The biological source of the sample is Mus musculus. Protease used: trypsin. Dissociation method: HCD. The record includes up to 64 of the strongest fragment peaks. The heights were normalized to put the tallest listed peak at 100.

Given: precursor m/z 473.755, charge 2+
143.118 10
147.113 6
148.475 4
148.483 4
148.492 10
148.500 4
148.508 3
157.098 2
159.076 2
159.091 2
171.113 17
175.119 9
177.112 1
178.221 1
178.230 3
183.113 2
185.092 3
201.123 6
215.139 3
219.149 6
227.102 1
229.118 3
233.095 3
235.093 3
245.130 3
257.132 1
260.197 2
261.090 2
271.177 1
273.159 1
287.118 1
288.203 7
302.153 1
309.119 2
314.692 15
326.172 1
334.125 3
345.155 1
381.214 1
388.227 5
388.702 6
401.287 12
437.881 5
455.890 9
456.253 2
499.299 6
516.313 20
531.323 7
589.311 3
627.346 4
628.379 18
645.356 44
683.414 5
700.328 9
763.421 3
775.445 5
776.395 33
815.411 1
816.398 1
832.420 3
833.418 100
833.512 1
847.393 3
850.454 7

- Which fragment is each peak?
  m/z 175.119: y1 +R
m/z 288.203: y2 +L
m/z 401.287: y3 +L
m/z 516.313: y4 +D
m/z 645.356: y5 +E
m/z 776.395: y6 +M
m/z 388.702: y6++
m/z 833.418: y7 +G
m/z 171.113: b2 +LG
m/z 302.153: b3 +M
m/z 271.177: y2-NH3
m/z 627.346: y5-H2O
m/z 815.411: y7-H2O
m/z 816.398: y7-NH3
m/z 143.118: a2
m/z 201.123: internal DL-CO
m/z 229.118: internal DL
m/z 233.095: internal ME-CO
m/z 261.090: internal ME

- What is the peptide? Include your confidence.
    LGMEDLLR - firm

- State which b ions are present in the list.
  b2 and b3.

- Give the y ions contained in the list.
  y1, y2, y3, y4, y5, y6 and y7.

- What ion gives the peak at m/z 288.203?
  It is y2 at m/z 288.203: the last 2 residues (LR), charge 1+.

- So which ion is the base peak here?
  m/z 833.418 represents y7, namely the last 7 residues (GMEDLLR), charge 1+.